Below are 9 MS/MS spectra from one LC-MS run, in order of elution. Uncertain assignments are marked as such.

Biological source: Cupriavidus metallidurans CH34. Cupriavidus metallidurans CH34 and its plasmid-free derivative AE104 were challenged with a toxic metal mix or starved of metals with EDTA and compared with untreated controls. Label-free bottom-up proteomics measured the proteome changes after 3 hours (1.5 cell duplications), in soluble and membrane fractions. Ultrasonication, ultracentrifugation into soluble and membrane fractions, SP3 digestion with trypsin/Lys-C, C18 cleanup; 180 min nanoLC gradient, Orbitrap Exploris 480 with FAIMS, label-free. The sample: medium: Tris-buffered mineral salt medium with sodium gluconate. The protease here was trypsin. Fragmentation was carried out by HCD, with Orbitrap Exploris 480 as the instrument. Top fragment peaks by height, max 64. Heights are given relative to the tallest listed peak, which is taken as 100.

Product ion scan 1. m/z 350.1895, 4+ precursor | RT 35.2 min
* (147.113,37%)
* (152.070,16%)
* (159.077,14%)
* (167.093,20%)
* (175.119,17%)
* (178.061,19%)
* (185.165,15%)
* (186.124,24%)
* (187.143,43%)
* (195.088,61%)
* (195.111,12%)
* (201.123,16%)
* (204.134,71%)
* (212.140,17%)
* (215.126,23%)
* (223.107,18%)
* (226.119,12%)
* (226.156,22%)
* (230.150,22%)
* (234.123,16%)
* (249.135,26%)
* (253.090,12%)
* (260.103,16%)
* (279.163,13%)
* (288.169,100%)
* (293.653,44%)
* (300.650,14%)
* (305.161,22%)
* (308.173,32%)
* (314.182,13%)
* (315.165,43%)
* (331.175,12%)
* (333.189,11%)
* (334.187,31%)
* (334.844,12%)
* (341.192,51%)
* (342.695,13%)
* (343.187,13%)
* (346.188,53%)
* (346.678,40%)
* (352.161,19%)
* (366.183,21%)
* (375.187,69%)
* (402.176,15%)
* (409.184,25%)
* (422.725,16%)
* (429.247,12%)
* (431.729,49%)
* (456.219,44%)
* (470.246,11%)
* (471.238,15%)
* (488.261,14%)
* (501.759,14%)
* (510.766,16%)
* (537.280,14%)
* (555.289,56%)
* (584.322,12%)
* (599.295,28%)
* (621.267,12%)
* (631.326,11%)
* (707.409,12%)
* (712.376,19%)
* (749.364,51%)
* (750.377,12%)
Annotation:
147.113 y_1 +K
204.134 y_2 +G
429.247 y_4 +PQ
215.126 y_4(2+)
343.187 y_6(2+) +QQ
308.173 b_3 +GLH
471.238 b_4 +Y
599.295 b_5 +Q
712.376 b_6 +I
186.124 y_2-H2O
314.182 y_3-H2O
315.165 y_3-NH3
Leading candidate: GLHYQIQQPQGK with an M+1 precursor
Est. probability: 0.98
Other possibilities: nothing close
Elemental formula: C62H97N19O18 | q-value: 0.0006 | From protein: dTDP-4-dehydrorhamnose 3,5-epimerase (rfbC, Q1LJS1) | Taxon: Cupriavidus metallidurans

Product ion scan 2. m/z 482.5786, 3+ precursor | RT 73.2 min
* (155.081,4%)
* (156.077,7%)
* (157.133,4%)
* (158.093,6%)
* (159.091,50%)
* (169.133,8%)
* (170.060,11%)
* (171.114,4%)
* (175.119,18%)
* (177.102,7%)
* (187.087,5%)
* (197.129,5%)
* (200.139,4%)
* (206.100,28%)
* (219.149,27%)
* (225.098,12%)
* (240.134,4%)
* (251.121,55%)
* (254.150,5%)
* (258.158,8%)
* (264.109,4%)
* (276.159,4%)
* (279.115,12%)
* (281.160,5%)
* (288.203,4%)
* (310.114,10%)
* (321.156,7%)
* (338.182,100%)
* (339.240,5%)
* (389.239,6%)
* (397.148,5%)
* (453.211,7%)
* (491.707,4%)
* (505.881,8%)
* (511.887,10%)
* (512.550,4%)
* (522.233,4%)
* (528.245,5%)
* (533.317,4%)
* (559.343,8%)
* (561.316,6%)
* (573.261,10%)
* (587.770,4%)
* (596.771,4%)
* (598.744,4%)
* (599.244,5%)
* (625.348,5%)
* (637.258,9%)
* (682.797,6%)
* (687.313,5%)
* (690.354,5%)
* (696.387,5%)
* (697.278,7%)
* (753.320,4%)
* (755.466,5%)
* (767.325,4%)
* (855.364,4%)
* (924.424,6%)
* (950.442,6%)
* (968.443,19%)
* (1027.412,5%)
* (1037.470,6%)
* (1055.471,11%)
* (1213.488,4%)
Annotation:
175.119 y_1 +R
522.233 y_4 +EM[Oxidation]A
637.258 y_5 +D
625.348 b_6
696.387 b_7 +A
158.093 y_1-NH3
573.261 y_5-CH4SO
187.087 b_2-H2O
177.102 a_2
Leading candidate: GFVHLAALDEM[Oxidation]AR
Est. probability: 0.60
Other possibilities: something unlisted (confidence 0.40)

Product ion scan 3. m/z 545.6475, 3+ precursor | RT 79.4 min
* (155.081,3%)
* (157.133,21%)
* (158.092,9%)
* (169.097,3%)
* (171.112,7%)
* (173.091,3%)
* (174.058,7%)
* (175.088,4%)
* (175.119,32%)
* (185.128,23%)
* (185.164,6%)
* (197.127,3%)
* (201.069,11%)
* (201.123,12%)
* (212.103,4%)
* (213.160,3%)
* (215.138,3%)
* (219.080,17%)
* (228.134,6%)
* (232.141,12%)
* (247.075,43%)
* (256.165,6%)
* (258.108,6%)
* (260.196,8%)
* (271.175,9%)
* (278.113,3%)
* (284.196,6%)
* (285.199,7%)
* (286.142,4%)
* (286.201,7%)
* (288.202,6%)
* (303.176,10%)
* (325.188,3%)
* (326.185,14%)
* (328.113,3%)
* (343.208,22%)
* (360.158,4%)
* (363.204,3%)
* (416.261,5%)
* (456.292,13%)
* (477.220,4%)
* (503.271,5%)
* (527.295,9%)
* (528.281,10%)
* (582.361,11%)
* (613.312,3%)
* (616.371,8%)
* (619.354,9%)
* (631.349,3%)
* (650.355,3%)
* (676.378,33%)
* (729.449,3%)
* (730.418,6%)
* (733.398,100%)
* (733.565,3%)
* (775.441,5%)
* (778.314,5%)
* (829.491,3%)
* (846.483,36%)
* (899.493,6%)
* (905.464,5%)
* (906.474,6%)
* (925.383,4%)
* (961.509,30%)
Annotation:
260.196 y_2 +LK
616.371 y_6
729.449 y_7 +I
213.160 b_2 +VL
284.196 b_3 +A
303.176 b_6(2+) +HPS
676.378 b_7 +A
775.441 b_8 +V
906.474 b_9 +M
256.165 y_5-H2O(2+)
185.164 a_2
Leading candidate: VLAHPSAVMISPTALK
Est. probability: 0.55
Other possibilities: something unlisted (confidence 0.45)

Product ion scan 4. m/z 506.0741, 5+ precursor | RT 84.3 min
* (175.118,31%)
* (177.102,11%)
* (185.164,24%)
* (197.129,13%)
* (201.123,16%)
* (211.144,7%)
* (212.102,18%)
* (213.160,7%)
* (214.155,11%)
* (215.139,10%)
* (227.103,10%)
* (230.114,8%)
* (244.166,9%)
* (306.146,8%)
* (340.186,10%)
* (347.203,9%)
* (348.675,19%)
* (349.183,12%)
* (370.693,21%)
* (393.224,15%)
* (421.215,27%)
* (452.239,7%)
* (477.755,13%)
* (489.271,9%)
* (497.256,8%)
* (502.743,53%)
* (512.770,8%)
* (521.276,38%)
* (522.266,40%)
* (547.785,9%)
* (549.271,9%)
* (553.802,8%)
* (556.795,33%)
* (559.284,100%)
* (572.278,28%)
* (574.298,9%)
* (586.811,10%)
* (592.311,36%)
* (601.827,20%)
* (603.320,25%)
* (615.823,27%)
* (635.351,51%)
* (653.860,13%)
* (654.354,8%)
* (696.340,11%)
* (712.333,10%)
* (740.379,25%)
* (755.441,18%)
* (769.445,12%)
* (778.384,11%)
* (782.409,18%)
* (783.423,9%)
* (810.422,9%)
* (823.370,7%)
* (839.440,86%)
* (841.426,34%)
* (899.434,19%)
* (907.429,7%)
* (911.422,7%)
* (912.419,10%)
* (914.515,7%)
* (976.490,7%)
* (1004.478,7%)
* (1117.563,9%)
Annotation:
175.118 y_1 +R
489.271 y_3 +K[Carbamidomethyl]E
603.320 y_4 +N
740.379 y_5 +H
370.693 y_5(2+)
841.426 y_6 +T
421.215 y_6(2+)
477.755 y_7(2+) +L
521.276 y_8(2+) +S
556.795 y_9(2+) +A
592.311 y_10(2+) +A
211.144 b_2 +LP
340.186 b_3 +E
452.239 b_8(2+)
1117.563 b_10 +VD
559.284 b_10(2+)
615.823 b_11(2+) +L
547.785 y_9-H2O(2+)
212.102 internal AAS-H2O
230.114 internal AAS
Leading candidate: LPELQQGHVDLLAASLTHNK[Carbamidomethyl]ER
Est. probability: 0.70
Other possibilities: something unlisted (confidence 0.30)

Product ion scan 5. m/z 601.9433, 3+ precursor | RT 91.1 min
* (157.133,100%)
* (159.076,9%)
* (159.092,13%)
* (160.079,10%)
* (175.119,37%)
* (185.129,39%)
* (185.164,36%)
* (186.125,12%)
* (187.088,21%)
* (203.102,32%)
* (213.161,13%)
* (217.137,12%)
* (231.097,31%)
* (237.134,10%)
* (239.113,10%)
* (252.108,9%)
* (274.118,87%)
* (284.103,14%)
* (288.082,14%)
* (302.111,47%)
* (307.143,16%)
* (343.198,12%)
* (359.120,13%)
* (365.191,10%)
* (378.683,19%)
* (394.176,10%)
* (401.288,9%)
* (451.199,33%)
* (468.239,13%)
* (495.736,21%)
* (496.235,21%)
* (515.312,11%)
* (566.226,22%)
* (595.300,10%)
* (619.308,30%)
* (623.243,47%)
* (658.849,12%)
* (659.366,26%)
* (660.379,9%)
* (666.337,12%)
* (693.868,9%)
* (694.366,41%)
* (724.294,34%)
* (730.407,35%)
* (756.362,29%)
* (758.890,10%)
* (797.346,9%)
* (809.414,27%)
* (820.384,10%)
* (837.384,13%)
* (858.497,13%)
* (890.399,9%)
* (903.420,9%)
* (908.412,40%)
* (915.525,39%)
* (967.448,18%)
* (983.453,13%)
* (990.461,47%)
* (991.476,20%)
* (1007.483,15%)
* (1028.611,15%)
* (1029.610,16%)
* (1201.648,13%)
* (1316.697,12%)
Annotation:
307.143 y_2 +C[Carbamidomethyl]K
394.176 y_3 +S
451.199 y_4 +G
566.226 y_5 +N[Deamidated]
623.243 y_6 +G
724.294 y_7 +T
837.384 y_8 +L
908.412 y_9 +A
1007.483 y_10 +V
302.111 b_2 +DW
797.346 b_6
967.448 b_8 +VA
890.399 y_9-H2O
990.461 y_10-NH3
495.736 y_10-NH3(2+)
284.103 b_2-H2O
274.118 a_2
343.198 internal ALTG
365.191 internal LNH
496.235 internal MLNH
159.092 W immonium
Leading candidate: DWMLNHVALTGN[Deamidated]GSC[Carbamidomethyl]K
Est. probability: 0.99
Other possibilities: nothing close
Elemental formula: C76H118N22O25S2 | Error: +0.0 ppm | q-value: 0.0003 | From protein: Thiol:disulfide interchange protein (dsbC, Q1LIG4) | Taxon: Cupriavidus metallidurans

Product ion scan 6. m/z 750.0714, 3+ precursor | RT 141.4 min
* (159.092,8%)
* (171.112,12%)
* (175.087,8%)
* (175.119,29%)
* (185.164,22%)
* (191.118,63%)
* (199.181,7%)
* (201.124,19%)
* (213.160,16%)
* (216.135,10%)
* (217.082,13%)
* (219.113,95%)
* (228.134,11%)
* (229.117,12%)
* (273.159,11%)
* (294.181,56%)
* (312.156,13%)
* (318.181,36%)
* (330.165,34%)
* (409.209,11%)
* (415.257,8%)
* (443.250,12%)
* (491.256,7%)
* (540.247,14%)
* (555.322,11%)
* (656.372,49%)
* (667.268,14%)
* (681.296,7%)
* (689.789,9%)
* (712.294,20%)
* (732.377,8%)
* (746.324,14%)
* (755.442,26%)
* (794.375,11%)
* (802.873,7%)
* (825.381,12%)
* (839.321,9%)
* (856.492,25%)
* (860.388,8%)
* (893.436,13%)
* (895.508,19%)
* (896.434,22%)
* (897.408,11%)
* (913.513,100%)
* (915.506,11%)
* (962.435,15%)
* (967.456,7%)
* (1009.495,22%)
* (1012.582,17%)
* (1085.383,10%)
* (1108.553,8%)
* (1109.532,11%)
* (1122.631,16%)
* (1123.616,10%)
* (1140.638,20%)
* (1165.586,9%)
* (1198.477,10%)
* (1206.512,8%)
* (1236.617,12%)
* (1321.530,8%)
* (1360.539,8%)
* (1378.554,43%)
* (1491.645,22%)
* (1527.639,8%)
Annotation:
175.119 y_1 +R
555.322 y_5
656.372 y_6 +T
755.442 y_7 +V
856.492 y_8 +T
913.513 y_9 +G
1012.582 y_10 +V
1140.638 y_12 +GA
216.135 b_2 +SK
1009.495 b_9
1108.553 b_10 +V
1165.586 b_11 +G
1236.617 b_12 +A
895.508 y_9-H2O
1122.631 y_12-H2O
1123.616 y_12-NH3
228.134 internal VGA
Leading candidate: SKPDGYTFLVGAVGTVTN[Ammonia-loss]GLIR
Est. probability: 0.70
Other possibilities: something unlisted (confidence 0.30)

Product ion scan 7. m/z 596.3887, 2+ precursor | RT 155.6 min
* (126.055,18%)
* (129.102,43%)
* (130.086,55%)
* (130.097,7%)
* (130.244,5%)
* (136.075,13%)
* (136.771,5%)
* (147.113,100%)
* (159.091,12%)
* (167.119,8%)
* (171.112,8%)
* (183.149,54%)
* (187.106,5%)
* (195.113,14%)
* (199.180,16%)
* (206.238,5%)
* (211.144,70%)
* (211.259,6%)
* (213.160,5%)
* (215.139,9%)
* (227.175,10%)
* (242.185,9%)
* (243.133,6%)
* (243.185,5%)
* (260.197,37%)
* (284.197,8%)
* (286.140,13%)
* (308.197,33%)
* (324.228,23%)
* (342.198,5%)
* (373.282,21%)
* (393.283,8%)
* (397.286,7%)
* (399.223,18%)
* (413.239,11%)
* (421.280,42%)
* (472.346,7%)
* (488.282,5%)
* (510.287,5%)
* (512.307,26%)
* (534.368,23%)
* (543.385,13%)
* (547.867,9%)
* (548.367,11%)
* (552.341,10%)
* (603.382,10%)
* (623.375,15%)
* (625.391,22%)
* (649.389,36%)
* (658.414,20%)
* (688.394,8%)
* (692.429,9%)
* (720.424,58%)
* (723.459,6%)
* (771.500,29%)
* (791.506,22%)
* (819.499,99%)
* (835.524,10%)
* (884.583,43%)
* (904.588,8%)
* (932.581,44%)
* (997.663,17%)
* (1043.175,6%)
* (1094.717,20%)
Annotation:
147.113 y_1 +K
260.197 y_2 +I
373.282 y_3 +L
472.346 y_4 +V
543.385 y_5 +A
658.414 y_6 +D
771.500 y_7 +L
884.583 y_8 +I
997.663 y_9 +L
1094.717 y_10 +P
547.867 y_10(2+)
195.113 b_2 +PP
308.197 b_3 +L
421.280 b_4 +I
534.368 b_5 +L
649.389 b_6 +D
720.424 b_7 +A
819.499 b_8 +V
932.581 b_9 +L
129.102 y_1-H2O
130.086 y_1-NH3
242.185 y_2-H2O
167.119 a_2
393.283 a_4
692.429 a_7
791.506 a_8
904.588 a_9
171.112 internal AV
183.149 internal PL-CO
199.180 internal LI-CO
211.144 internal PL
213.160 internal VL
227.175 internal LI
284.197 internal AVL
286.140 internal DAV
324.228 internal PLI
399.223 internal LDAV
413.239 internal ILDA
552.341 internal PLILD
623.375 internal PLILDA
548.367 y_10(2+)+i
Leading candidate: PPLILDAVLIK
Est. probability: 0.99
Other possibilities: nothing close
Elemental formula: C58H102N12O14 | Error: -0.8 ppm | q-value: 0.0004 | From protein: UDP-N-acetylglucosamine 1-carboxyvinyltransferase (murA, Q1LIA4) | Taxon: Cupriavidus metallidurans

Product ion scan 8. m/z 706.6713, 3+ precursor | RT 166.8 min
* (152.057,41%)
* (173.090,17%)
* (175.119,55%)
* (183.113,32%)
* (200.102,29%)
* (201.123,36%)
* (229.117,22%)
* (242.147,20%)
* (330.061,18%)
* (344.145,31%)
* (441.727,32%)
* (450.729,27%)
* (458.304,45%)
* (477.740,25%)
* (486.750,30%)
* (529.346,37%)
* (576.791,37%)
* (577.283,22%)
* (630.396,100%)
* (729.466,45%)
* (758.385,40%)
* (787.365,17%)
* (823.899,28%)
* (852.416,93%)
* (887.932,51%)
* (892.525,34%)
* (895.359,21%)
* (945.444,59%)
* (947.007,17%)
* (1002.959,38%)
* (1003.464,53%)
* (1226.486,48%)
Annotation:
175.119 y_1 +R
458.304 y_4 +AVL
529.346 y_5 +A
630.396 y_6 +T
729.466 y_7 +V
892.525 y_8 +Y
758.385 y_14(2+)
823.899 y_15(2+) +M
852.416 y_16(2+) +G
887.932 y_17(2+) +A
945.444 y_18(2+) +D
1002.959 y_19(2+) +D
229.117 b_2 +LD
344.145 b_3 +D
1226.486 b_12
201.123 a_2
173.090 internal TA
200.102 internal AQ
1003.464 y_19(2+)+i
Leading candidate: LDDAGMAAQMAEYVTAAVLR with a sodium ion in place of a proton (+21.982 Da) (unlocalised)
Est. probability: 0.90
Other possibilities: nothing close
From protein: 2-ketoacid reductase (ycdW, Q1LS72) | Taxon: Cupriavidus metallidurans

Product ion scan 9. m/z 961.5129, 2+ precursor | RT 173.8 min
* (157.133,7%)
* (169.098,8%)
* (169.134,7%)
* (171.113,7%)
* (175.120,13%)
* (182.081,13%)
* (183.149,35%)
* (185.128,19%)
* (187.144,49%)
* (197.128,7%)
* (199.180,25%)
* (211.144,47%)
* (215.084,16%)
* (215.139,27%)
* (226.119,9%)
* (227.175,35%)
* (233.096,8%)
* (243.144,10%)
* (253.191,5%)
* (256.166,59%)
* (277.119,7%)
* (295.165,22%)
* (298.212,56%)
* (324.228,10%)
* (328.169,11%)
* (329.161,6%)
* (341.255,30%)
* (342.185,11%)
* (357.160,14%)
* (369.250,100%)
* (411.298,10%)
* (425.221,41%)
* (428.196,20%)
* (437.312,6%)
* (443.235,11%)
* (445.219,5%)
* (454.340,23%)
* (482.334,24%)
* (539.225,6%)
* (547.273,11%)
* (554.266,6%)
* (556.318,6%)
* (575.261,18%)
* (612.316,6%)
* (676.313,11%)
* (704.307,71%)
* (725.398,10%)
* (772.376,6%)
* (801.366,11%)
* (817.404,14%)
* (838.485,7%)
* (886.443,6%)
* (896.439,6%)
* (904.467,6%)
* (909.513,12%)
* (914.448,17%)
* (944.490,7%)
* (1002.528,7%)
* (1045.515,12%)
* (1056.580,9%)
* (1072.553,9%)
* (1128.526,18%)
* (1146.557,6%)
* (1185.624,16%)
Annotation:
182.081 y_1 +Y
295.165 y_2 +L
227.175 b_2 +IL
298.212 b_3 +A
369.250 b_4 +A
482.334 b_5 +L
838.485 b_9
909.513 b_10 +A
1056.580 b_11 +F
1185.624 b_12 +E
199.180 a_2
341.255 a_4
454.340 a_5
226.119 internal PAG
256.166 internal LAA
342.185 internal PLM
357.160 internal PAGM
428.196 internal PAGMA
443.235 internal PLMT
556.318 internal PLMTL
575.261 internal PAGMAF
Leading candidate: ILAALPAGMAFEPLMTLY
Est. probability: 0.99
Other possibilities: nothing close
Elemental formula: C91H144N18O23S2 | Error: +1.0 ppm | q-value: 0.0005 | From protein: Dihydroorotase (pyrC, Q1LRD4) | Taxon: Cupriavidus metallidurans